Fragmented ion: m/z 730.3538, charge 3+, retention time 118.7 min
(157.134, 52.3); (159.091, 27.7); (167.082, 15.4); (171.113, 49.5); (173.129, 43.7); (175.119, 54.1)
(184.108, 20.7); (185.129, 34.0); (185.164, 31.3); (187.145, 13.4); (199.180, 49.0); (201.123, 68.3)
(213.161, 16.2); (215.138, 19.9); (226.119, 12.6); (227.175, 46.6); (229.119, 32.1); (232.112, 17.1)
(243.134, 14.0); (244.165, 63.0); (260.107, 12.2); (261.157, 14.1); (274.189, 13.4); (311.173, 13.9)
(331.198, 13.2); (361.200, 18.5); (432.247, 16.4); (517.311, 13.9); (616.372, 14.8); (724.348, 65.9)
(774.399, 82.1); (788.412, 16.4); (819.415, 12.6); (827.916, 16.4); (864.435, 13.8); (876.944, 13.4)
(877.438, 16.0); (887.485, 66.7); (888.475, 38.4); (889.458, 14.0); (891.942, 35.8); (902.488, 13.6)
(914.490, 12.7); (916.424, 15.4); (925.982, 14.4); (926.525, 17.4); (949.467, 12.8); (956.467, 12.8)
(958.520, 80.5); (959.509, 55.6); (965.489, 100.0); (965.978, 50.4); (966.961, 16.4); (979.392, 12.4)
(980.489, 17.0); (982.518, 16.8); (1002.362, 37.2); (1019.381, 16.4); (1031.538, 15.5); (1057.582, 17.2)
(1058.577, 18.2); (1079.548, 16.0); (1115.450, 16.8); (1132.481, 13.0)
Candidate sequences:
- QMFGAEGFEIVAINDLTSPK + a sodium ion in place of a proton (+21.982 Da) (site open) (0.90)
Neutral mass: 2188.040 Da
Identified fragments:
mz,ion
244.165,y2+
331.198,y3+
432.247,y4+
774.399,y7+
887.485,y8+
958.520,y9+
1057.582,y10+
827.916,y15++
891.942,y17++
965.489,y18++
260.107,b2+
1019.381,b9+
1132.481,b10+
819.415,y15-NH3++
956.467,y18-H2O++
1002.362,b9-NH3+
1115.450,b10-NH3+
232.112,a2+
724.348,precursor-H2O+++
1058.577,y10+ iso1

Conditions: The digestion used trypsin.